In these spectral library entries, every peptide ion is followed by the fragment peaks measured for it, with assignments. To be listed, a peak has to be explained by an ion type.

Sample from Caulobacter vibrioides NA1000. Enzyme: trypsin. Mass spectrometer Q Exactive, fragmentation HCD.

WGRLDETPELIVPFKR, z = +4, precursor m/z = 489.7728
159.0911|12% = imm W
175.1183|12% = y1
199.1069|7% = internal TP
227.1016|15% = internal PE
274.1699|23% = y4++
303.2132|3% = y2
340.1873|13% = internal PEL
366.8914|6% = y9+++
421.1949|4% = b7-NH3++
450.2824|6% = y3
530.3071|5% = y4-NH3
547.3333|100% = y4
628.3217|4% = b5
646.4041|23% = y5
757.3622|6% = b6
759.4810|15% = y6
841.3907|6% = b7-NH3
858.4039|5% = b7
872.5821|6% = y7
1067.4785|7% = b9-NH3
1084.4907|4% = b9
Certainty: confident, 99%

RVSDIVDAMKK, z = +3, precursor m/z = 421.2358
88.0396|4% = imm D
104.0528|12% = imm M
120.0806|67% = b2-NH3++
129.1019|51% = y1-H2O
130.0861|5% = y1-NH3
147.1123|8% = y1
187.0714|3% = internal DA
187.1070|6% = internal VS
215.1017|5% = internal VD
239.1452|4% = y4++
257.1964|3% = y2-H2O
260.1415|8% = internal MK
275.2068|12% = y2
286.1382|4% = internal VDA
296.6592|3% = y5++
346.1924|4% = y6++
406.2469|8% = y3
458.2341|100% = b4
477.2844|14% = y4
571.3177|65% = b5
592.3103|38% = y5
691.3802|10% = y6
785.4151|4% = b7
Certainty: confident, 99%